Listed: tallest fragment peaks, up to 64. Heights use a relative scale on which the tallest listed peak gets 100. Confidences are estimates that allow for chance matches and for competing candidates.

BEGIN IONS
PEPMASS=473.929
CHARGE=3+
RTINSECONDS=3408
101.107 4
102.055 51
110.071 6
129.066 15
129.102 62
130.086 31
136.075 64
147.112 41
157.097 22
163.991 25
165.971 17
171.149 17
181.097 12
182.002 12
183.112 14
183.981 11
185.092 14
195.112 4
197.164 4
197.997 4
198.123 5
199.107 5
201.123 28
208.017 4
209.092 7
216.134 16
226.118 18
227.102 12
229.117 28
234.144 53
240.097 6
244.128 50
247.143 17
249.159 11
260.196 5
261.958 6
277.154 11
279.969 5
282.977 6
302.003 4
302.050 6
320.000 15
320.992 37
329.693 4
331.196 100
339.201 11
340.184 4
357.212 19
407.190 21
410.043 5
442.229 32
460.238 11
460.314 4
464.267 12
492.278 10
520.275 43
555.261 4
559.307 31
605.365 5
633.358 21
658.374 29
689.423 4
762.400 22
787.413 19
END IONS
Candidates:
1. KDIYIEVVEPSK, 99%
PTMs: none
Molecular formula: C65H106N14O21
Calculated monoisotopic mass: 1418.7657 Da
Intensity explained: 74%
Backbone bonds with an ion: 10 of 11
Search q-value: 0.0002
Residues the ladder does not order: K1-D2
Peak labels: y1 at 147.11, y2 at 234.14, y3 at 331.20, y4 at 460.24, y5 at 559.31, y6 at 658.37, y6^2 at 329.69, y7 at 787.41, b2 at 244.13, b3 at 357.21, b4 at 520.28, b5 at 633.36, b6 at 762.40, y1-18 at 129.10, y1-17 at 130.09, y3-18^2 at 157.10, y4-18 at 442.23, b2-18 at 226.12, b2-17 at 227.10, b3-18 at 339.20, b3-17 at 340.18, a1 at 101.11, a2 at 216.13, a4 at 492.28, a5 at 605.37, int(PS) at 185.09, int(DI-28) at 201.12, int(DI) at 229.12, int(IY-28) at 249.16, int(IY) at 277.15, E immonium at 102.06, Y immonium at 136.08

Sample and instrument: The sample under study is from Brugia malayi. Recorded for this sample: material: whole worms; time: adult female; treatment: PNGase F deglycosylation in 18O water; extract: total tryptic peptides (no enrichment). Peptides were produced with trypsin as the protease. The fragmentation method was HCD, and the measurements were made on Q Exactive.